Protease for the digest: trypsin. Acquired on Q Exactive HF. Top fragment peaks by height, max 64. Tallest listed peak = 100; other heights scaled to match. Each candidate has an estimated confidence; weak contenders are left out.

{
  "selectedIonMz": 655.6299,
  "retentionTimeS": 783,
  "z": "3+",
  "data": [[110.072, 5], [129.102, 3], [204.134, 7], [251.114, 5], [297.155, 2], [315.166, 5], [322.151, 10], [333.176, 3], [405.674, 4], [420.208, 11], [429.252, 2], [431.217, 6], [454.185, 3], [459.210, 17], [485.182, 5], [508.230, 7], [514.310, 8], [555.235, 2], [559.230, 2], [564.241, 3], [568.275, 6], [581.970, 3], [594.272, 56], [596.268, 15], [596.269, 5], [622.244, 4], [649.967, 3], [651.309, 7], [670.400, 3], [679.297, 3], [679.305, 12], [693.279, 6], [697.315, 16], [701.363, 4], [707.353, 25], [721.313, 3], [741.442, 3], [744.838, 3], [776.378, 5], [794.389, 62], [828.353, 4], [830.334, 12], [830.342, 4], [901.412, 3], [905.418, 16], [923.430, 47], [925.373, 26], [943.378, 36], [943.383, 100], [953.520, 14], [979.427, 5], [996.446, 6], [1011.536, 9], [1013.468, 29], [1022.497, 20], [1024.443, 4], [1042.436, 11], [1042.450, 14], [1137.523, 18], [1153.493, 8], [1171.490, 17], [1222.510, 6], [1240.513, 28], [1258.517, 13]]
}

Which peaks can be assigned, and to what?
204.134,y2
333.176,y3
420.208,y4
594.272,y6
707.353,y7
794.389,y8
923.430,y9
1022.497,y10
1137.523,y11
251.114,b2
322.151,b3
459.210,b4
596.269,b5
697.315,b6
828.353,b7
943.383,b8
1042.450,b9
1171.490,b10
1258.517,b11
129.102,y1-18
315.166,y3-18
776.378,y8-18
905.418,y9-18
744.838,y14-18^2+
679.305,b6-18
405.674,b7-18^2+
925.373,b8-18
1024.443,b9-18
1153.493,b10-18
1240.513,b11-18
431.217,a4
568.275,a5
485.182,int. HTMD
110.072,imm H

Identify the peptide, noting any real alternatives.
  [+42.0106]-AHAHHTMDVESLSSSEGK (confidence 99%)

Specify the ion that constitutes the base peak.
That peak, m/z 943.383, is b8: the first 8 residues (AHAHHTMD), charge 1+.

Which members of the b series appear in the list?
b2, b3, b4, b5, b6, b7, b8, b9, b10 and b11.

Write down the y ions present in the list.
y2, y3, y4, y6, y7, y8, y9, y10 and y11.

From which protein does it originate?
GPR1/FUN34/yaaH family protein (CHLRE_17g702950v5, A0A2K3CP19), residues 2 to 19.